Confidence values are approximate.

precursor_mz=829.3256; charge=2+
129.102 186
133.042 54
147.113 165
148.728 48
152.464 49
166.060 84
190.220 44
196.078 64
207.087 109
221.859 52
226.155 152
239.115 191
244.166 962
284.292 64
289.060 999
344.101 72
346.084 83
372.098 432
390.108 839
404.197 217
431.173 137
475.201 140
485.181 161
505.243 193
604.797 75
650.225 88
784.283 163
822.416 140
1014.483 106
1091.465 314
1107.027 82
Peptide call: C(triox)HTIM(ox)NC(cam)TQTC(cam)PK
How sure: 0.90
Runners-up: nothing close
Modifications: trioxidation on C1, oxidation on M5, carbamidomethylation on C7 and carbamidomethylation on C11 | Chemical formula: C62H104N20O25S4 | Mass error: +0.1 ppm | Cleavages seen: 7 of 12 | Protein match: Succinate dehydrogenase [ubiquinone] iron-sulfur subunit, mitochondrial (Sdhb, Q9CQA3) | Position in protein: 245-257
Fragment annotation: 129.102 y1-H2O | 133.042 imm C(cam) | 147.113 y1 | 226.155 y2-H2O | 239.115 int HT | 244.166 y2 | 289.060 b2 | 372.098 b3-H2O | 390.108 b3 | 404.197 y3 | 485.181 b4-H2O | 505.243 y4 | 650.225 b5 | 1091.465 y9-CH4SO

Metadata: Biological source: Mus musculus. Sample conditions: material: heart mitochondria; extract: digitonin, BN-PAGE gel slices. Enzyme: trypsin. The instrument used was Q Exactive. Where isotope peaks gave a fragment's charge, it was converted to its singly charged m/z.